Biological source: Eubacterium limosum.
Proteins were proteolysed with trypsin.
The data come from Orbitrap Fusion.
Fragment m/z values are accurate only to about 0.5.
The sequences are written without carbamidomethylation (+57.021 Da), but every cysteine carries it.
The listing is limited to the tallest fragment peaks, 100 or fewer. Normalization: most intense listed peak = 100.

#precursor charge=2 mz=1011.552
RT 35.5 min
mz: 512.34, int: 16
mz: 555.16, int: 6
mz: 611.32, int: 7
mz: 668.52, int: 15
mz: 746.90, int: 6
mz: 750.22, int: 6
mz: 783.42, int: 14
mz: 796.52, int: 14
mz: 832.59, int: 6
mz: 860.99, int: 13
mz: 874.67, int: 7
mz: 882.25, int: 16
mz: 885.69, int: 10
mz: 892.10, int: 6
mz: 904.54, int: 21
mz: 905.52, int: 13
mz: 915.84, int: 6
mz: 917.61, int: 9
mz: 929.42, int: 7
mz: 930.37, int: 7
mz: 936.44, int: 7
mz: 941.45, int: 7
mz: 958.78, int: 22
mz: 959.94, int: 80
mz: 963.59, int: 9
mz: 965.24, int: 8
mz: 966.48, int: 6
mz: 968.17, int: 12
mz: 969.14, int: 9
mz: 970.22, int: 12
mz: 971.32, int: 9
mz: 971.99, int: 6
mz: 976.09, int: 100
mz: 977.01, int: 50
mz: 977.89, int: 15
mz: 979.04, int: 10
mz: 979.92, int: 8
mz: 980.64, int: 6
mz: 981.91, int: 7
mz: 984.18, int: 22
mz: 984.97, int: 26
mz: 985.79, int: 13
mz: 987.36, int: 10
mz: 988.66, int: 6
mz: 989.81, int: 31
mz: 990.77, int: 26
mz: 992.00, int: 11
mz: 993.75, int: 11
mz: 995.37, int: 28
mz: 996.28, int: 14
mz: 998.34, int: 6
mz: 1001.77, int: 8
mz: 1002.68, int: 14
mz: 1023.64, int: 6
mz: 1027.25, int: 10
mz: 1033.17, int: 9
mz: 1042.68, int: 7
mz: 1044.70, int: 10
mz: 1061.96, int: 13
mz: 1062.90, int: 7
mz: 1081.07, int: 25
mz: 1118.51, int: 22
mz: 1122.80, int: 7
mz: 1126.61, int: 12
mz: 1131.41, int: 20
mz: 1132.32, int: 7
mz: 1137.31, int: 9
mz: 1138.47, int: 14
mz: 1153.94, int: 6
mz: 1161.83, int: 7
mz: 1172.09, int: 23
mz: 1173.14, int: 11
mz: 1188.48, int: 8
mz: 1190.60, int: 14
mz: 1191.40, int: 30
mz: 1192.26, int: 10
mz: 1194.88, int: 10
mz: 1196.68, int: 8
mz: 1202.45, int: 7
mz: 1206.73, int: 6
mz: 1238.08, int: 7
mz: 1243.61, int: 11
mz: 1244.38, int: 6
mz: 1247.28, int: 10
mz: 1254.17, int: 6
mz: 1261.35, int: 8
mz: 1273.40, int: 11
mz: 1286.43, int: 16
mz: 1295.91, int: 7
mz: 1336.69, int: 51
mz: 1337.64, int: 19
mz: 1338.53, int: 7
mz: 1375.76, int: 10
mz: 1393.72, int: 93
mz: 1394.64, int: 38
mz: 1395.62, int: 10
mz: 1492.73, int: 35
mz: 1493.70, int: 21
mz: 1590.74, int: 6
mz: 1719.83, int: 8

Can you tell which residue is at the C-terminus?
Lysine, symbol K.

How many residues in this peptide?
It has 19 residues.

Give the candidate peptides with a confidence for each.
TISEVVGPLMLVDHVEGVK [99%]

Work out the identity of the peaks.
882.25 = y8 | 995.37 = y9 | 1126.61 = y10 | 1336.69 = y12 | 1393.72 = y13 | 1492.73 = y14 | 796.52 = y15 2+ | 860.99 = y16 2+ | 904.54 = y17 2+ | 1590.74 = b15 | 1719.83 = b16 | 783.42 = y7 or b8 | 1002.68 = precursor-H2O 2+ | 996.28 = y9 13C | 1337.64 = y12 13C | 1394.64 = y13 13C | 1493.70 = y14 13C

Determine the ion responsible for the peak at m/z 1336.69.
m/z 1336.69 corresponds to y12, i.e. the last 12 residues (PLMLVDHVEGVK), charge 1+.

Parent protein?
V-type ATP synthase beta chain (atpB, A0AAC9QWZ0), residues 7 to 25; the same sequence is also encoded elsewhere (other genes: 1).

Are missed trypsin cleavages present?
No missed cleavages.

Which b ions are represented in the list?
b15 and b16.